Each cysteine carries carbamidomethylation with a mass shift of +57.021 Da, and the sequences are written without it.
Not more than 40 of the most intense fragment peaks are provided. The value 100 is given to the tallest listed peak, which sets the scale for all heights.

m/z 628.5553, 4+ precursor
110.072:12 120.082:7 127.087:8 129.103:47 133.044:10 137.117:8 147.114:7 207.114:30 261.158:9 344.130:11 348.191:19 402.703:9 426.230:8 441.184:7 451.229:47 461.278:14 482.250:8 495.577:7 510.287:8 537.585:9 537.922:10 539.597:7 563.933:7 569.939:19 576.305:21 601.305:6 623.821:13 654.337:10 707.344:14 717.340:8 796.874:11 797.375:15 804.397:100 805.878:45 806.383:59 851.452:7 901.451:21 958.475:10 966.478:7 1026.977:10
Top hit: SFKHTHIDKPDCSGPPMDISNK
Conf.: confident, 99%
Competing matches: none close
PTMs: only the fixed ones; Explained intensity: 87%; Cleavages seen: 11 of 21; Source protein: Transmembrane 9 superfamily member 2 (TM9SF2, Q99805); Organism: Homo sapiens; Order not fixed by the main ion series: S1-I7, K9-S13
Labelled peaks: y1+ (147.114), y2+ (261.158), y3+ (348.191), y4+ (461.278), y5+ (576.305), y6+ (707.344), y7+ (804.397), y7++ (402.703), y8+ (901.451), y8++ (451.229), y9+ (958.475), b7+ (851.452), b7++ (426.230), b8+ (966.478), b14++ (805.878), b14+++ (537.585), b15+++ (569.939), y1-H2O+ (129.103), b4-H2O+ (482.250), b14-H2O++ (796.874), a2+ (207.114), int. PMD (344.130), int. PPMD (441.184), imm H (110.072), imm F (120.082), imm C(cam) (133.044), b14+++ iso1 (537.922), b14-H2O++ iso1 (797.375), b14++ iso1 (806.383)

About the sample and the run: Taxon: Homo sapiens. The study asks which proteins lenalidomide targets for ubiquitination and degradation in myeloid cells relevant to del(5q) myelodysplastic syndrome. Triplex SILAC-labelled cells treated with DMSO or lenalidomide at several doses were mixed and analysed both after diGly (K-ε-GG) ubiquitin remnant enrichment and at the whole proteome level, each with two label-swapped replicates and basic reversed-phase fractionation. Sample details: extract: whole proteome; method: triplex SILAC (light/medium/heavy), basic reversed-phase fractionation, Q Exactive; silac mix: light DMSO, medium lenalidomide 1 uM, heavy lenalidomide 10 uM; fraction: 23. Proteins were proteolysed with trypsin. Peptides were fragmented with HCD.